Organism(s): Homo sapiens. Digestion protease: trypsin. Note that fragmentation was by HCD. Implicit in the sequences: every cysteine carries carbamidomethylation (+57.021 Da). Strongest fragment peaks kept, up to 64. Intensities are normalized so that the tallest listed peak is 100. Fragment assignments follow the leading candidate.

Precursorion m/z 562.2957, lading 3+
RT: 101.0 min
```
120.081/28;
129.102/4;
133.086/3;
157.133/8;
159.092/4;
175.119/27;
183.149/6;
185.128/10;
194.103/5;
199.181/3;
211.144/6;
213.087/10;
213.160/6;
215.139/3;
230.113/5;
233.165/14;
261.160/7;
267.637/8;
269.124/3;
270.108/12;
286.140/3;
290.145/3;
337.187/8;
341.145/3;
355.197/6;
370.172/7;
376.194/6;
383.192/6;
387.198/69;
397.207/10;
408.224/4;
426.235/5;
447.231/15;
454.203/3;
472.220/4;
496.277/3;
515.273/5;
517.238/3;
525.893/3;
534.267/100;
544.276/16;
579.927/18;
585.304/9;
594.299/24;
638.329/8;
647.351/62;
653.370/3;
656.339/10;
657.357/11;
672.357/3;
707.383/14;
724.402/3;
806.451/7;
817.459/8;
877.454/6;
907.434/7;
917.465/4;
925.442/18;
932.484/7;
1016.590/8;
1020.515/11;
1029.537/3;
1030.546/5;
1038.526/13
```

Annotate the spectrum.
175.119 [y1+ +R], 290.145 [y2+ +D], 387.198 [y3+ +P], 194.103 [y3++], 534.267 [y4+ +F], 267.637 [y4++], 647.351 [y5+ +I], 817.459 [y7+ +GL], 932.484 [y8+ +D], 1029.537 [y9+ +P], 515.273 [y9++], 286.140 [b2+ +(ac)-DK], 472.220 [b3+ +W], 585.304 [b4+ +L], 656.339 [b5+ +A], 925.442 [b8+ +PDG], 1038.526 [b9+ +L], 370.172 [y3-NH3+], 517.238 [y4-NH3+], 638.329 [b5-H2O+], 907.434 [b8-H2O+], 1020.515 [b9-H2O+], 157.133 [internal LA-CO], 185.128 [internal LA], 213.087 [internal PD], 233.165 [internal IF-CO], 261.160 [internal IF], 270.108 [internal PDG], 341.145 [internal APDG], 383.192 [internal PDGL], 397.207 [internal LAPD], 496.277 [internal PDGLI], 120.081 [immonium F], 159.092 [immonium W]

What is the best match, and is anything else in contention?
(ac)-DKWLAPDGLIFPDR
Posterior probability: 99%
Other contenders: none close

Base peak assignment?
The ion at m/z 534.267 is y4+, corresponding to the last 4 residues (FPDR), charge 1+.

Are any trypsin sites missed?
It contains 1, located after K2.